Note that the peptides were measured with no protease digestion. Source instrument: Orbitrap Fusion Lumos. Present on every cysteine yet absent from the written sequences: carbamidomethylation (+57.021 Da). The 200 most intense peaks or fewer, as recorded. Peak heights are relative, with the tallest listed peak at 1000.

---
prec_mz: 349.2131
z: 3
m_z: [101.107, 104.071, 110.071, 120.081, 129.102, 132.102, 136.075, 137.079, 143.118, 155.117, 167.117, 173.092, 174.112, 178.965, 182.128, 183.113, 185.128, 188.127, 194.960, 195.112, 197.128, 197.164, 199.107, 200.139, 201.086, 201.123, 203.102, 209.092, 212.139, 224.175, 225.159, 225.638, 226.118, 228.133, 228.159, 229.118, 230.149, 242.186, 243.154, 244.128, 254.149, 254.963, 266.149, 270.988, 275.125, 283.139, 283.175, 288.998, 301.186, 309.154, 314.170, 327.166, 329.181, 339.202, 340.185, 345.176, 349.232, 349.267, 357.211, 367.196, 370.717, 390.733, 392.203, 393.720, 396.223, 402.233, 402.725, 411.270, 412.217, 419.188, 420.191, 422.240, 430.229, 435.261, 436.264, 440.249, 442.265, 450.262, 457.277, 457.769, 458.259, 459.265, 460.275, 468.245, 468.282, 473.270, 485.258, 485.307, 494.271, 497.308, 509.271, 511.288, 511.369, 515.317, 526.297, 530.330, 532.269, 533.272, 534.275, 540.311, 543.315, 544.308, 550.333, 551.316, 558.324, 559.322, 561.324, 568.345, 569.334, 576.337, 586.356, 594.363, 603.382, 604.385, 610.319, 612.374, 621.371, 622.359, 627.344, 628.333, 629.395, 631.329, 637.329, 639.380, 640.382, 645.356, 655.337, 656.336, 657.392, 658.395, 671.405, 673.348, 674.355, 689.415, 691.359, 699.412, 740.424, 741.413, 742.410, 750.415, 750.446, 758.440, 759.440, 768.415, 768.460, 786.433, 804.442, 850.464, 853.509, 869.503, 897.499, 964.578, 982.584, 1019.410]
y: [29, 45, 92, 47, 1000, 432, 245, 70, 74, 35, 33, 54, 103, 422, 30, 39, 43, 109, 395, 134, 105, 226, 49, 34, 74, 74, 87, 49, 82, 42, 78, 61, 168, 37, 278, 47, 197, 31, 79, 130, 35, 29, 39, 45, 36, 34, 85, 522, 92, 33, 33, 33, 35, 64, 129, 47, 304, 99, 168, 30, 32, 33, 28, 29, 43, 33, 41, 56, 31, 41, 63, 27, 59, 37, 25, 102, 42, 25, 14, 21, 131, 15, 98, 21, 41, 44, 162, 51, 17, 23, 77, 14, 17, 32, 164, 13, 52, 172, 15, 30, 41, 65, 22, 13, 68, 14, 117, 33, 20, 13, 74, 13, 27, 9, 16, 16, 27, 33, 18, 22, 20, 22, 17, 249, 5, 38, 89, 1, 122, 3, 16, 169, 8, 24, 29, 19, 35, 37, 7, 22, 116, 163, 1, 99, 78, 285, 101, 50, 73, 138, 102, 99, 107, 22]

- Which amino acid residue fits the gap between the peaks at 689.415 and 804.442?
  Observed 115.027, residue mass 115.027, matched to aspartate (D).

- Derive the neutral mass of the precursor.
  (m/z − 1.00728) × 3 = 1044.617 Da.

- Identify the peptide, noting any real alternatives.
  KLDKTKAEL
Probability correct: 99%

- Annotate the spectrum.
  132.102 (y1 +L); 460.275 (y4 +KAE); 561.324 (y5 +T); 689.415 (y6 +K); 804.442 (y7 +D); 402.725 (y7(2+)); 242.186 (b2 +KL); 357.211 (b3 +D); 485.307 (b4 +K); 243.154 (b4(2+)); 586.356 (b5 +T); 457.769 (b8(2+) +KAE); 314.170 (y3-18); 442.265 (y4-18); 543.315 (y5-18); 671.405 (y6-18); 786.433 (y7-18); 393.720 (y7-18(2+)); 450.262 (y8-18(2+)); 224.175 (b2-18); 225.159 (b2-17); 339.202 (b3-18); 340.185 (b3-17); 468.282 (b4-17); 568.345 (b5-18); 569.334 (b5-17); 768.460 (b7-17); 897.499 (b8-17); 101.107 (a1); 283.175 (int(TKA-18)); 301.186 (int(TKA)); 327.166 (int(DKT-18)); 329.181 (int(KAE)); 345.176 (int(DKT)); 430.229 (int(TKAE)); 458.259 (int(LDKT)); 473.270 (int(DKTK)); 459.265 (int(LDKT)+i)

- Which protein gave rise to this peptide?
  Dedicator of cytokinesis protein 8 (DOCK8, Q8NF50, Homo sapiens), residues 1411 to 1419.

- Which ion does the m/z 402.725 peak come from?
  That peak, m/z 402.725, is y7(2+): the last 7 residues (DKTKAEL), charge 2+.

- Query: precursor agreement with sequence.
  theoretical_mz=349.2132; error=-0.4 ppm.

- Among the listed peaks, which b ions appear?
  b2, b3, b4, b5 and b8.